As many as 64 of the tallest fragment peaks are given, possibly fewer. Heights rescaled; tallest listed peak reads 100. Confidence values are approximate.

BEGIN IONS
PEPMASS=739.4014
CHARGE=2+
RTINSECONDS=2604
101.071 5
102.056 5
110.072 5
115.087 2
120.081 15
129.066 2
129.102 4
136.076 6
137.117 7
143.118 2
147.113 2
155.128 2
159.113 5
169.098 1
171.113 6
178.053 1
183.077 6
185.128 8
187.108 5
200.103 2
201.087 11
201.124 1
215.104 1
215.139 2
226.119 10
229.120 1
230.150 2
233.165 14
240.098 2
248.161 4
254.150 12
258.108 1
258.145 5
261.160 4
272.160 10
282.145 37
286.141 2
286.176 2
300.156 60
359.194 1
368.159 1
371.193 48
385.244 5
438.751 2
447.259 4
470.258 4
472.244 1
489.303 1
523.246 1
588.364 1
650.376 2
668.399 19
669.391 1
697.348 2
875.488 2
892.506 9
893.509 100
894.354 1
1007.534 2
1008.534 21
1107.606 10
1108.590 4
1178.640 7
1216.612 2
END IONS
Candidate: EVAALR[Label:13C(6)15N(4)]SQLEEGR[Label:13C(6)15N(4)] [0.95]
Modifications: a heavy SILAC label on R6 and a heavy SILAC label on R13
Chemical formula: C48[13C]12H104N12[15N]8O22
Cleavages seen: 5 of 12
Observed mass: 1476.788 Da
Identified fragments:
b3	300.16
b4	371.19
b3-H2O	282.15
b10	1107.61
a3	272.16
y1	185.13
y10	1178.64
a1	102.06
immonium Q	101.07
b2	229.12
a2	201.12

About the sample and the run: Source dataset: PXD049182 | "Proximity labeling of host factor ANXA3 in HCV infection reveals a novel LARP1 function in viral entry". Sample details: organism: Homo sapiens; hepatitis C virus; strain: Huh7.5; material: cell lysate streptavidin pull-down; extract: biotinylated proteins, streptavidin enrichment, in-gel trypsin digest. Proteins were proteolysed with trypsin. Precursors were fragmented using HCD; instrument: Q Exactive.